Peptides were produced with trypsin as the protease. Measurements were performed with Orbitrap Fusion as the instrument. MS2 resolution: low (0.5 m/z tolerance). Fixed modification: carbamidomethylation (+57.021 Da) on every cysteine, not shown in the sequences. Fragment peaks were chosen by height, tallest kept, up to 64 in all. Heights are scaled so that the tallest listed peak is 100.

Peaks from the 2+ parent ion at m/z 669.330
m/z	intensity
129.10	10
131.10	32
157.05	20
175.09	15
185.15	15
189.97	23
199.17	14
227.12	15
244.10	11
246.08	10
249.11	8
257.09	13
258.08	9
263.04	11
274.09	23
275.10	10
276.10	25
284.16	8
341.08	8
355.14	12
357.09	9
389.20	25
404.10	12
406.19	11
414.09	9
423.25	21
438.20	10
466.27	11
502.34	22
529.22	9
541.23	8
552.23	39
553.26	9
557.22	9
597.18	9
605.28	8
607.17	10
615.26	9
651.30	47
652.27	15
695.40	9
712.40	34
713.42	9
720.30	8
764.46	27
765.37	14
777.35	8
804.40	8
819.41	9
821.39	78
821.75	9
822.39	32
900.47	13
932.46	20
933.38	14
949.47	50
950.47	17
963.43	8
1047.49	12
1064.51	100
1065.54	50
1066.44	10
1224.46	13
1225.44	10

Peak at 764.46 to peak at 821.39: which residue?
The two peaks differ by 56.93; this matches glycine (G), residue mass 57.02.

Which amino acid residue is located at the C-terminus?
R, that is, arginine.

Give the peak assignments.
157.05: y1-H2O | 175.09: y1 | 246.08: a2 | 274.09: b2 | 276.10: y2 | 389.20: b3 | 406.19: y3-NH3 | 423.25: y3 | 552.23: y4 | 553.26: y4 M+1 | 557.22: b5-NH3 | 651.30: y5 | 652.27: y5 M+1 | 764.46: y6 | 765.37: y6 M+1 | 804.40: y7-NH3 | 821.39: y7 | 932.46: y8-NH3 | 933.38: y8-NH3 M+1 | 949.47: y8 | 950.47: y8 M+1 | 1047.49: y9-NH3 | 1064.51: y9 | 1065.54: y9 M+1 | 1224.46: y10 | 1225.44: y10 M+1

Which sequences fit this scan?
LCDQGLVEFTR - 0.99

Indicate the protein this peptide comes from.
Uncharacterized protein (Tery_0151, Q11A28), residues 43 to 53.

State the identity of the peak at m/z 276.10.
m/z 276.10 is due to y2, that is, the last 2 residues (TR), charge 1+.